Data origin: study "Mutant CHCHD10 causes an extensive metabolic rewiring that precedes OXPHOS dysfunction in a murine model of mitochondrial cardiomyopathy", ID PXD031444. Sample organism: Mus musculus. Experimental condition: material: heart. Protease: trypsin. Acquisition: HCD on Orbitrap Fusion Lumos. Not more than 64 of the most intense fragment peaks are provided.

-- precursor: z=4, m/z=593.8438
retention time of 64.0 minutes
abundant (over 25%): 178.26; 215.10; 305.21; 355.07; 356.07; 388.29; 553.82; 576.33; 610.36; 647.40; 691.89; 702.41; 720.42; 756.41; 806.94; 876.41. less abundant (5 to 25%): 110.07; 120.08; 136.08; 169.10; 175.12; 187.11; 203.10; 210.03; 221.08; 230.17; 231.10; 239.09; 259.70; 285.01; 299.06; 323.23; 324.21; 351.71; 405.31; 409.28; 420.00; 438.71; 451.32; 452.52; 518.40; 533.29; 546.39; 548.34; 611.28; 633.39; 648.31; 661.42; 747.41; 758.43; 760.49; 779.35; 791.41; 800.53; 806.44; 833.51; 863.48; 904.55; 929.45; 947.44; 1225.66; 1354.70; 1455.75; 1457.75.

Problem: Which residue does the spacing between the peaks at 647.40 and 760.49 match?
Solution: Subtraction gives 113.09, which matches the residue mass of leucine or isoleucine (L/I) (113.08).

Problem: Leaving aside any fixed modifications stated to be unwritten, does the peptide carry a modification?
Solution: Yes. Modification(s): a TMTpro tag on K3, carbamidomethylation on C9 and a TMTpro tag on K14.

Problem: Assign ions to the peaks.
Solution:
m/z 451.32: y1
m/z 409.28: y4 2+
m/z 553.82: y6 2+
m/z 610.36: y7 2+
m/z 691.89: y8 2+
m/z 756.41: y9 2+
m/z 806.94: y10 2+
m/z 863.48: y11 2+
m/z 758.43: y13 3+
m/z 215.10: b2
m/z 647.40: b3
m/z 324.21: b3 2+
m/z 760.49: b4
m/z 800.53: y4-NH3
m/z 747.41: y9-H2O 2+
m/z 187.11: a2
m/z 661.42: int DK(+304.21)I
m/z 136.08: immonium Y
m/z 305.21: cleaved tag

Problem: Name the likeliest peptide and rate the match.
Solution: VDK(+304.21)ITEYLC(+57.02)EPLRK(+304.21) (very high)

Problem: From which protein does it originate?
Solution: AP-1 complex subunit beta-1 (Ap1b1, O35643), residues 115 to 128 (not unique: other genes encoding it, 1).

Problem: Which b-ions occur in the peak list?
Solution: b2, b3 and b4.